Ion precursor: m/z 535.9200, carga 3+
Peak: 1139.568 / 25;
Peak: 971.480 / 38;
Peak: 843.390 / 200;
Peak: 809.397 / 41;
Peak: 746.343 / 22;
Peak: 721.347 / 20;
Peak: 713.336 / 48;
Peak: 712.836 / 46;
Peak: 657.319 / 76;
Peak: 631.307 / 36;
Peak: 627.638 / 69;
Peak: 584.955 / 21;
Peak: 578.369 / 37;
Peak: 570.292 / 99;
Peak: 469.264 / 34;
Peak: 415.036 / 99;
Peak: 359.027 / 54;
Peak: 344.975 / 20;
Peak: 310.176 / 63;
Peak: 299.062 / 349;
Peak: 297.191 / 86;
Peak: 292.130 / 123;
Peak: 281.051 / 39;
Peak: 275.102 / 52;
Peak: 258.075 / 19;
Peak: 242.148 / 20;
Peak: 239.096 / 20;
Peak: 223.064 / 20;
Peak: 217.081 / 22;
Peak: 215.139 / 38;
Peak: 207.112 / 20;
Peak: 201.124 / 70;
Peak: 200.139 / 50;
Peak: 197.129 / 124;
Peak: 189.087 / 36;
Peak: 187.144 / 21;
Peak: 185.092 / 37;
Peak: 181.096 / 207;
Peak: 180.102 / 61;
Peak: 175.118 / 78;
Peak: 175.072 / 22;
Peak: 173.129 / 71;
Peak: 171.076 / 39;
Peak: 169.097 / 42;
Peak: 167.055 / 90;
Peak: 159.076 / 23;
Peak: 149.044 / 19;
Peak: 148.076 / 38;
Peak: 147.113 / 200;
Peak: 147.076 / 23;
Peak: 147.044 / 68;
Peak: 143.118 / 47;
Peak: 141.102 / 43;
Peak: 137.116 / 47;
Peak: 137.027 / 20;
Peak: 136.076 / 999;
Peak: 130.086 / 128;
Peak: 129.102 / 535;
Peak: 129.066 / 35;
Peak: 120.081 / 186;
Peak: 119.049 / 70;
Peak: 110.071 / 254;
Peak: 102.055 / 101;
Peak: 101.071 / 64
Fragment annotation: 147.113 -> y1, 310.176 -> y2, 631.307 -> y5, 746.343 -> y6, 843.390 -> y7, 971.480 -> y8, 1139.568 -> y10, 570.292 -> y10^2, 657.319 -> y12^2, 721.347 -> y13^2, 292.130 -> b2, 129.102 -> y1-H2O, 130.086 -> y1-NH3, 147.076 -> y2-NH3^2, 712.836 -> y13-NH3^2, 275.102 -> b2-NH3, 141.102 -> int(PA-CO), 169.097 -> int(PA), 175.072 -> int(SS), 185.092 -> int(SP), 200.139 -> int(AK), 297.191 -> int(PAK), 101.071 -> imm. Q, 120.081 -> imm. F, 136.076 -> imm. Y, 713.336 -> y13-NH3^2 13C
Best hit: YQSSPAKPDSSFYK as its M+1 isotope
Estimated probability: 0.90
Modified residues: none
Elemental formula: C73H105N17O24
Calculated mass: 1603.7518 Da
Protein match: Band 3 anion transport protein (SLC4A1, P02730)
Position in protein: 347-360
Observed mass: 1604.738 Da (M+1 peak)
Order not shown by the fragments: P5-A6, S10-F12

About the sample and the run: Derived from Homo sapiens. The proteins were cleaved with trypsin. Fragmentation used: HCD.